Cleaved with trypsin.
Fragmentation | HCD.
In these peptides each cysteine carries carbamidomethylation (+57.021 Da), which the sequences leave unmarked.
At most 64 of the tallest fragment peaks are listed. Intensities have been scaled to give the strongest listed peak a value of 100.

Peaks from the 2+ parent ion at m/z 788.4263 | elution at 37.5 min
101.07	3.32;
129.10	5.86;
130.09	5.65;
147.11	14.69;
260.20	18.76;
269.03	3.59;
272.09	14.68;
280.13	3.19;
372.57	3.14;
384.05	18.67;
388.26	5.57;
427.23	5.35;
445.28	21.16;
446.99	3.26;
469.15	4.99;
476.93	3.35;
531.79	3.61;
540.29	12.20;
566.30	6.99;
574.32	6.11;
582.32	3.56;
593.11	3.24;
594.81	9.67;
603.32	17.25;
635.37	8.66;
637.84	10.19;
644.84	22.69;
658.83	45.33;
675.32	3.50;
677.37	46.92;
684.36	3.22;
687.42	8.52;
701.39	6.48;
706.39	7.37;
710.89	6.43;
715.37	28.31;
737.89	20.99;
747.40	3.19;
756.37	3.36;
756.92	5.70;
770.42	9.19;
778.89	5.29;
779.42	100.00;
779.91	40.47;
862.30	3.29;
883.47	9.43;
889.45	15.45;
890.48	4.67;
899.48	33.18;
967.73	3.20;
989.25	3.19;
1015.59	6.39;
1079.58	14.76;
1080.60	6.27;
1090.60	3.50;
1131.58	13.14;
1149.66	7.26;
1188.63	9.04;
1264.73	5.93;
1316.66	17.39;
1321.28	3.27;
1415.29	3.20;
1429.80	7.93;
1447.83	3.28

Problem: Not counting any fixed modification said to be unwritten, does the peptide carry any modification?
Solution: Yes. To be listed: acetylation on the N-terminus.

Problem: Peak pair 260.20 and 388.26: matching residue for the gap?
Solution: The match is glutamine (Q): gap 128.06, residue mass 128.06.

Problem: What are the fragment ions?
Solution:
ion	m/z
y1+	147.11
y2+	260.20
y3+	388.26
y4+	445.28
y5+	574.32
y6+	687.42
y8+	899.48
y12++	710.89
b3+	427.23
b5+	677.37
b7+	889.45
b9+	1131.58
b9++	566.30
b10++	594.81
b11+	1316.66
b11++	658.83
b12++	715.37
y1-H2O+	129.10
y1-NH3+	130.09
precursor-H2O++	779.42
precursor-NH3++	779.91
immonium Q	101.07

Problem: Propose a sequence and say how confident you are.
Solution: [+42.0106]-LRDLHPDLEGQLK, high

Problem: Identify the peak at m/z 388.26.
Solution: The identity of the m/z 388.26 peak is y3+: the last 3 residues (QLK), charge 1+.

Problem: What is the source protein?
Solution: UDP-glucose:glycoprotein glucosyltransferase 1 (UGGT1, Q9NYU2), residues 290 to 302.

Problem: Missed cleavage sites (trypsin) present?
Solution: Number missed: 1, directly after R2.

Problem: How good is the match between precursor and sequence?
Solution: With a calculated m/z of 788.4281, the error comes to -2.3 ppm.